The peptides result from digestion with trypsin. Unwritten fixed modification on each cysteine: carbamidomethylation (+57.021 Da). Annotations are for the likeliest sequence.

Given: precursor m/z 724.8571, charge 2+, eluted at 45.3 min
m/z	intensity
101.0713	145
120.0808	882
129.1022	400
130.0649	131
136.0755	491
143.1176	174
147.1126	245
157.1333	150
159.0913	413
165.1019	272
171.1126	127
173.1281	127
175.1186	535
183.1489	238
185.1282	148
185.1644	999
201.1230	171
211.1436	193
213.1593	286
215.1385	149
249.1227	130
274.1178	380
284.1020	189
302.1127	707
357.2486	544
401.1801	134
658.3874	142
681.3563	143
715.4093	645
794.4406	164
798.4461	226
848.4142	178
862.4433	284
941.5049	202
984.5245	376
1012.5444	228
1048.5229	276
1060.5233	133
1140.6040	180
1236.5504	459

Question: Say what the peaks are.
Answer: 175.1186: y1 | 658.3874: y6 | 715.4093: y7 | 862.4433: y8 | 1048.5229: y9 | 302.1127: b2 | 401.1801: b3 | 798.4461: y8-64 | 984.5245: y9-64 | 284.1020: b2-18 | 274.1178: a2 | 159.0913: immonium W

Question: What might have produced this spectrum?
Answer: DWVWM[Oxidation]GPLTATR, probability 0.99

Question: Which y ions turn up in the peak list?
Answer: y1, y6, y7, y8 and y9.